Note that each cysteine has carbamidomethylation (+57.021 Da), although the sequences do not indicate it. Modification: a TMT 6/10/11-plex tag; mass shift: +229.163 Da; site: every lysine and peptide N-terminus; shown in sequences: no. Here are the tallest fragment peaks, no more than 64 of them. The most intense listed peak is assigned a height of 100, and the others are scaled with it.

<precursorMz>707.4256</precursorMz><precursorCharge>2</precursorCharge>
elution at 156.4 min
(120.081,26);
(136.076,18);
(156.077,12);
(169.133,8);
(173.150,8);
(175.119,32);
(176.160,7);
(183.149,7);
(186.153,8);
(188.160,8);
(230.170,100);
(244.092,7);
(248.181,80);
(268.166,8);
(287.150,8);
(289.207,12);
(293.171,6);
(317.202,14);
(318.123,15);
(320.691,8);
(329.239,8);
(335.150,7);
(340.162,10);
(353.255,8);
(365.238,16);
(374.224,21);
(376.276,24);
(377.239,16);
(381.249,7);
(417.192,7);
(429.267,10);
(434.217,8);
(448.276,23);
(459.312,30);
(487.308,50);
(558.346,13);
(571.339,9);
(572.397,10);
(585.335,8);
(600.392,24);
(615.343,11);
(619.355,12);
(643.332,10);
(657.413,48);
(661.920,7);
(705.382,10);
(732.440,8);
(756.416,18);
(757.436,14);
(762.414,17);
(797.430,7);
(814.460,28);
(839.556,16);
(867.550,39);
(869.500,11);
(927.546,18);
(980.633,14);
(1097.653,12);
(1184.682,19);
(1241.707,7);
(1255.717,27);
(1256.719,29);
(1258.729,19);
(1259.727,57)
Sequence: SGLIGPLIVCR
Match probability: 0.99
Elemental formula: C60[13C]4H113N16[15N]O16S
Calculated monoisotopic mass: 1412.8376 Da
Matched intensity: 47%
Bonds covered: 9 of 10
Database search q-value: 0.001
Source protein: Ceruloplasmin (CP, P00450)
Species: Homo sapiens
Residues the ladder does not order: P6-L7
Assignments:
(120.081,26) "unknown";
(136.076,18) "unknown";
(156.077,12) "unknown";
(169.133,8) "unknown";
(173.150,8) "unknown";
(175.119,32) "y1+";
(176.160,7) "unknown";
(183.149,7) "unknown";
(186.153,8) "unknown";
(188.160,8) "unknown";
(230.170,100) "whole tag";
(244.092,7) "unknown";
(248.181,80) "unknown";
(268.166,8) "int(IGP)";
(287.150,8) "unknown";
(289.207,12) "a1+";
(293.171,6) "unknown";
(317.202,14) "b1+";
(318.123,15) "y2-NH3+";
(320.691,8) "unknown";
(329.239,8) "unknown";
(335.150,7) "y2+";
(340.162,10) "unknown";
(353.255,8) "unknown";
(365.238,16) "unknown";
(374.224,21) "b2+";
(376.276,24) "unknown";
(377.239,16) "unknown";
(381.249,7) "int(LIGP)";
(417.192,7) "y3-NH3+";
(429.267,10) "unknown";
(434.217,8) "y3+";
(448.276,23) "unknown";
(459.312,30) "a3+";
(487.308,50) "b3+";
(558.346,13) "unknown";
(571.339,9) "unknown";
(572.397,10) "a4+";
(585.335,8) "unknown";
(600.392,24) "b4+";
(615.343,11) "unknown";
(619.355,12) "unknown";
(643.332,10) "unknown";
(657.413,48) "b5+";
(661.920,7) "unknown";
(705.382,10) "unknown";
(732.440,8) "unknown";
(756.416,18) "unknown";
(757.436,14) "y6+";
(762.414,17) "unknown";
(797.430,7) "y7-NH3+";
(814.460,28) "y7+";
(839.556,16) "a7+";
(867.550,39) "b7+";
(869.500,11) "unknown";
(927.546,18) "y8+";
(980.633,14) "b8+";
(1097.653,12) "y10+";
(1184.682,19) "unknown";
(1241.707,7) "unknown";
(1255.717,27) "unknown";
(1256.719,29) "unknown";
(1258.729,19) "unknown";
(1259.727,57) "unknown"

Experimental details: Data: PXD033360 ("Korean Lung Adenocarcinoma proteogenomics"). This sample is of Homo sapiens origin. Sample conditions: material: lung tissue; clinical group: never-smoker lung adenocarcinoma without EGFR or ALK alteration; extract: tryptic peptides, high-pH reversed-phase fraction, global proteome; fraction: 23. Protein cleavage by trypsin. The peptide ions were fragmented by HCD; the mass spectrometer was Q Exactive.